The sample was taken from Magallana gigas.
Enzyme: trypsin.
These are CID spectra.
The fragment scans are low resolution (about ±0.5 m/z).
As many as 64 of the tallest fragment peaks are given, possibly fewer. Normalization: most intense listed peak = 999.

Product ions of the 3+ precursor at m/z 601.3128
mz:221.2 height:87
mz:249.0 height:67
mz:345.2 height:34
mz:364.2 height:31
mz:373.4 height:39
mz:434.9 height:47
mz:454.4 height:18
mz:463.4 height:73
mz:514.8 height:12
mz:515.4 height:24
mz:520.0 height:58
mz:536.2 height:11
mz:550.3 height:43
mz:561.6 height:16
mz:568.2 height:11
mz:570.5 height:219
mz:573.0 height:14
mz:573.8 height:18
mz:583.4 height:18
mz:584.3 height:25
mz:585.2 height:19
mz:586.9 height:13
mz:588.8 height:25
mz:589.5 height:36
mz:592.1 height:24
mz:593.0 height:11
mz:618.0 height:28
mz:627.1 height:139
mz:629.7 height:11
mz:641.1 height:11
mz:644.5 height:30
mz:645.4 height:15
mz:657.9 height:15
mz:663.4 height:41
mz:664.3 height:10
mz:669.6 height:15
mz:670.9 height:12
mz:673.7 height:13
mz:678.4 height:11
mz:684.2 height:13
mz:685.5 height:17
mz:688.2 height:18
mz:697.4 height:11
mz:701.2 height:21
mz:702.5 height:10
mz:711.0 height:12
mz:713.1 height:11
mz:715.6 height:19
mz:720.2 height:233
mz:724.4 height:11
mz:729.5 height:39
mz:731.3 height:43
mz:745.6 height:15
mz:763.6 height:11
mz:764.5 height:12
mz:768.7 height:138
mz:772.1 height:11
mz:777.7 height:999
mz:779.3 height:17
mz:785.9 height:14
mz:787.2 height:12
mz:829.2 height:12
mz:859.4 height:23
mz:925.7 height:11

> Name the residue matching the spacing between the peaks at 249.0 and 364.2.
Between the peaks lies a gap of 115.2, matching aspartate (D), for which the residue mass is 115.0.

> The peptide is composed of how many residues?
Residues: 16.

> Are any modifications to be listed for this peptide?
No reportable modification.

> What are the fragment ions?
345.2 y(3) | 515.4 y(5) | 731.3 y(7) | 434.9 y(8)++ | 463.4 y(9)++ | 520.0 y(10)++ | 570.5 y(11)++ | 627.1 y(12)++ | 720.2 y(13)++ | 777.7 y(14)++ | 249.0 b(2) | 364.2 b(3) | 550.3 b(4) | 663.4 b(5) | 644.5 b(11)++ | 729.5 b(13)++ | 618.0 y(12)-H2O++ | 859.4 b(7)-H2O | 221.2 a(2) | 768.7 y(14)-H2O++ or y(14)-NH3++ | 664.3 b(5) isotope

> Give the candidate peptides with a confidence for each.
- TFDWLTIGHTDGILGR [very strong]

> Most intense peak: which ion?
The signal at m/z 777.7 is annotated y(14)++: the last 14 residues (DWLTIGHTDGILGR), charge 2+.

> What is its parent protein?
Extracellular superoxide dismutase [Cu-Zn] (CGI_10026148, K1QLW5), residues 150 to 165; number of other genes with the same peptide: 12.